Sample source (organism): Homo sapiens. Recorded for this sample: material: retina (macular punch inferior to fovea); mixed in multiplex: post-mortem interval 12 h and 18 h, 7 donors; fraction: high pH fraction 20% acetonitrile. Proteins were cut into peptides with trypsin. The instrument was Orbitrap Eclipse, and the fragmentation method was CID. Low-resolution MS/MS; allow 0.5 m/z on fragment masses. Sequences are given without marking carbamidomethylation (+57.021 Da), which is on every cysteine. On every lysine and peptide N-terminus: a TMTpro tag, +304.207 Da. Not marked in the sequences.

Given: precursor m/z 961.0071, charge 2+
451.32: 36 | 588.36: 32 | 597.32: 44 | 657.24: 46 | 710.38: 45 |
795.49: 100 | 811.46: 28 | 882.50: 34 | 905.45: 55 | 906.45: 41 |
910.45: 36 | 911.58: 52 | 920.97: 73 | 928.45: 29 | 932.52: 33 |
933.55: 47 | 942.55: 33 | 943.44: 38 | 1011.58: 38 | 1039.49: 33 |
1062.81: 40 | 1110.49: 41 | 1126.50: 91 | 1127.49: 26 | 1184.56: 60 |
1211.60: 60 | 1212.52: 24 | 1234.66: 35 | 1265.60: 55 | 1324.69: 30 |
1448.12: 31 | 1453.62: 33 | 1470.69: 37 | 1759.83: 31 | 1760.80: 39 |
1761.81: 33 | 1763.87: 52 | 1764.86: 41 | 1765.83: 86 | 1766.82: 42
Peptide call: YEITAEDSQEK (secure)
Modifications: only the fixed ones | Monoisotopic mass: 1919.9973 Da | Precursor error: +1.2 ppm | Intensity explained: 42% | Cleavages seen: 8 of 10 | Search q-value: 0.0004 | Source protein: Phosphorylated adapter RNA export protein (PHAX, Q9H814) | Organism: Homo sapiens | Precursor neutral mass: 1920.000 Da | Order not fixed by the main ion series: S8-E10
Assignments:
- 451.32: y1
- 597.32: b2
- 710.38: b3
- 795.49: y4
- 811.46: b4
- 882.50: b5
- 910.45: y5
- 1011.58: b6
- 1039.49: y6
- 1110.49: y7
- 1126.50: b7
- 1127.49: b7 isotope
- 1211.60: y8
- 1212.52: y8 isotope
- 1324.69: y9
- 1453.62: y10
- 1470.69: b10